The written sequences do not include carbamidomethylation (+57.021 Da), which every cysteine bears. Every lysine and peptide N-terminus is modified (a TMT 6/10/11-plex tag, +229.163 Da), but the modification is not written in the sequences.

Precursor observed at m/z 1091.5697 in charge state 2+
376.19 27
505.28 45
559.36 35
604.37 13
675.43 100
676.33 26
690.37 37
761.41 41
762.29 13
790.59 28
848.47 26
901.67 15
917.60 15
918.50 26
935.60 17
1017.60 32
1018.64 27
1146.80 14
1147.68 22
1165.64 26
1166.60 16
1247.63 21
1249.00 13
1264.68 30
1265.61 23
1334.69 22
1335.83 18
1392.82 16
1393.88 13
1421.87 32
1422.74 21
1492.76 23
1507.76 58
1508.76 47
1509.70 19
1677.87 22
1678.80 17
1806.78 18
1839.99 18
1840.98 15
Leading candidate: ISEMASSTEVQDAVEK - 99%
PTMs: only the fixed ones | Intensity explained: 93% | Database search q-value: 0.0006 | Species: Pelagomonas calceolata | Precursor neutral mass: 2181.125 Da
Peak assignments:
- y1+, 376.19
- y2+, 505.28
- y3+, 604.37
- y4+, 675.43
- y5+, 790.59
- y6+, 918.50
- y7+, 1017.60
- y8+, 1146.80
- y9+, 1247.63
- y10+, 1334.69
- y11+, 1421.87
- y12+, 1492.76
- y15+, 1839.99
- b3+, 559.36
- b4+, 690.37
- b5+, 761.41
- b6+, 848.47
- b7+, 935.60
- b9+, 1165.64
- b10+, 1264.68
- b11+, 1392.82
- b12+, 1507.76
- b14+, 1677.87
- b15+, 1806.78
- b7-H2O+, 917.60
- b9-H2O+, 1147.68
- y4+ isotope, 676.33
- b5+ isotope, 762.29
- b9+ isotope, 1166.60
- b10+ isotope, 1265.61
- y10+ isotope, 1335.83
- b11+ isotope, 1393.88
- y11+ isotope, 1422.74
- b12+ isotope, 1508.76
- b14+ isotope, 1678.80
- y15+ isotope, 1840.98

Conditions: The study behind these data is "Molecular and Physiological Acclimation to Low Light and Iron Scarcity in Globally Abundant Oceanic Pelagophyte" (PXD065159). The specimen is from Pelagomonas calceolata. The sample: strain: CCMP1756; material: cells; medium: Aquil synthetic seawater; mixed conditions: iron replete, deplete and resupply at high and low light, day and night, plus pooled reference; fraction: 4. Peptides were produced with trypsin as the protease. Mass spectrometer: LTQ Orbitrap Velos. Fragmentation method: CID. Fragments were measured at unit resolution, so match them within 0.5 m/z.